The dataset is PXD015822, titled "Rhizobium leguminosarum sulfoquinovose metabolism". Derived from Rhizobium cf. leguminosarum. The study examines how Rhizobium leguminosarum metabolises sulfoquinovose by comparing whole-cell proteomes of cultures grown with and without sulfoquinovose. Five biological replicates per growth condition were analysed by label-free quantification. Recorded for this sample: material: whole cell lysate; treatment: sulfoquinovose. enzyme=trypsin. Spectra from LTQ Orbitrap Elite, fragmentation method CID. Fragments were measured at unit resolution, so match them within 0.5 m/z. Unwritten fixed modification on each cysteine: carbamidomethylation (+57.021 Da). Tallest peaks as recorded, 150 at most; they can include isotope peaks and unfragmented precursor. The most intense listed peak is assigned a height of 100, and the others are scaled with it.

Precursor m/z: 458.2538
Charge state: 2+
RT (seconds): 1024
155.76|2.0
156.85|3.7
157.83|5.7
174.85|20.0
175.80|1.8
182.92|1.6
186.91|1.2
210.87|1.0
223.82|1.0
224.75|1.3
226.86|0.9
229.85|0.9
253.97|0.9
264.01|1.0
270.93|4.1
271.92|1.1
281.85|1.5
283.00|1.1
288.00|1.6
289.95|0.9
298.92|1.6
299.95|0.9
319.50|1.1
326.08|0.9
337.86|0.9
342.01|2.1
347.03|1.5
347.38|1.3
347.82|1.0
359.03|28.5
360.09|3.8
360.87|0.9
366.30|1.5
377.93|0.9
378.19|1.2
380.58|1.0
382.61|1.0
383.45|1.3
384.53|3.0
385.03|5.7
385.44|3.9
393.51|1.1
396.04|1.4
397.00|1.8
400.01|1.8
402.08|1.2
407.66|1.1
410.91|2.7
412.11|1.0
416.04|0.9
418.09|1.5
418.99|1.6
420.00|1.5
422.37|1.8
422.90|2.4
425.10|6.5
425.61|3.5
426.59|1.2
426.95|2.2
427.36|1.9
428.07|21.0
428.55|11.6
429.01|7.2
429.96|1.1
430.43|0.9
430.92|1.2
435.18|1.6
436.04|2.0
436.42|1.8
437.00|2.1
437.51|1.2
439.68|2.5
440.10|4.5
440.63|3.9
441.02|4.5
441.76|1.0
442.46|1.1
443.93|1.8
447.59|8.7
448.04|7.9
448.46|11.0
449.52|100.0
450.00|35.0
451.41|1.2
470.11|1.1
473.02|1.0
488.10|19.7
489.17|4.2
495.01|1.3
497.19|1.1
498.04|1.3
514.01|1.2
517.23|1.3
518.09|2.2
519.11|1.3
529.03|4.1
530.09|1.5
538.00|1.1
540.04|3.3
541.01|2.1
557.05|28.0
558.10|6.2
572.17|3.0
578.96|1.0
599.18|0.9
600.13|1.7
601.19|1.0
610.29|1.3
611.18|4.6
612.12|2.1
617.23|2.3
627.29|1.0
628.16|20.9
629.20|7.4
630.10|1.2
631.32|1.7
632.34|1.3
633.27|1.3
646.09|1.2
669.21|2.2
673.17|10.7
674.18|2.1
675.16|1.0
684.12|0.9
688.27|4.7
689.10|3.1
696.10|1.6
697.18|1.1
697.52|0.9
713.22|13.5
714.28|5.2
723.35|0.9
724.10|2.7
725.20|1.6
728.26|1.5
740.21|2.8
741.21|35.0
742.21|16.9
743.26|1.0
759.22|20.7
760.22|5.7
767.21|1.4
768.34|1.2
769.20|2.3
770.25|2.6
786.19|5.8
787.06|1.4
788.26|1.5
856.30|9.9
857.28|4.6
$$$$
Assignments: 174.85 y1 +R; 359.03 y3 +AI; 488.10 y4 +E; 617.23 y5 +E; 688.27 y6 +A; 759.22 y7 +A; 428.07 b4; 557.05 b5 +E; 628.16 b6 +A; 741.21 b7 +I; 342.01 y3-NH3; 540.04 b5-NH3; 611.18 b6-NH3; 713.22 a7; 449.52 precursor-H2O²⁺; 450.00 precursor-NH3²⁺; 360.09 y3 M+1; 489.17 y4 M+1; 558.10 b5 M+1; 612.12 b6-NH3 M+1; 629.20 b6 M+1; 760.22 y7 M+1
Top candidate: RAAEEAIR 0.99
Modifications: none; Molecular formula: C37H66N14O13; Monoisotopic mass: 914.4934 Da; Error: -0.4 ppm; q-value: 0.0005; Observed mass: 914.493 Da; Order not fixed by the main ion series: none